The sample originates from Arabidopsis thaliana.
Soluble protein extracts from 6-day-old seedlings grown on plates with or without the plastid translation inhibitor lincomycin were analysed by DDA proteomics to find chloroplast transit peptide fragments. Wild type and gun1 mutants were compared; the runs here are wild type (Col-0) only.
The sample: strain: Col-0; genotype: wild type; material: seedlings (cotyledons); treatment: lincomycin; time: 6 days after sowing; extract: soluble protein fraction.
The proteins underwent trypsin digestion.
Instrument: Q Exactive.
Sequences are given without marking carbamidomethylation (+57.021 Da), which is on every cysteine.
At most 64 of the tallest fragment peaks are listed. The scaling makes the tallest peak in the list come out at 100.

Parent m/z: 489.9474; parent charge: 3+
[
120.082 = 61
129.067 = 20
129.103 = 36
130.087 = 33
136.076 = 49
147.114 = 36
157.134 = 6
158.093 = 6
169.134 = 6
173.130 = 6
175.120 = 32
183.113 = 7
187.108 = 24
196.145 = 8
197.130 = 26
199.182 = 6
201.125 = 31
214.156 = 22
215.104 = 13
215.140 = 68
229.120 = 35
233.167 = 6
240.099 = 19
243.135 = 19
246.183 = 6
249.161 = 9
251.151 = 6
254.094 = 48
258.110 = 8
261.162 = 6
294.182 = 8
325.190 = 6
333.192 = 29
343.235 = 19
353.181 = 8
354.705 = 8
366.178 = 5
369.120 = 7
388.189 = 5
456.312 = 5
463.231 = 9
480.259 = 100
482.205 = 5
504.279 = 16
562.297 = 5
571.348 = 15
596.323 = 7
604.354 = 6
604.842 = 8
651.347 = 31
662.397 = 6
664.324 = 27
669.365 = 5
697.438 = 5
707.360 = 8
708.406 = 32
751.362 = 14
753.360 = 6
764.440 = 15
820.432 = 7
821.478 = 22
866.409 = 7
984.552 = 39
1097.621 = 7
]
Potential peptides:
* LEQIYLHS(+27.99)LPVK | low, 45%
* IEQIYLHS(+27.99)LPVK | low, 45%
The I/L forms fit the peaks equally well.
Precursor neutral mass: 1466.820 Da
Annotation (best match): 129.103: y_1-H2O; 130.087: y_1-NH3; 136.076: imm Y; 147.114: y_1; 215.140: a_2; 243.135: b_2; 246.183: y_2; 343.235: y_3; 353.181: b_3-H2O; 354.705: y_6²⁺; 366.178: internal-LHS(+27.99); 456.312: y_4; 463.231: internal-HS(+27.99)LP; 571.348: y_5; 604.354: y_10-H2O²⁺; 604.842: y_10-NH3²⁺; 669.365: y_11-NH3²⁺; 708.406: y_6; 821.478: y_7; 984.552: y_8; 1097.621: y_9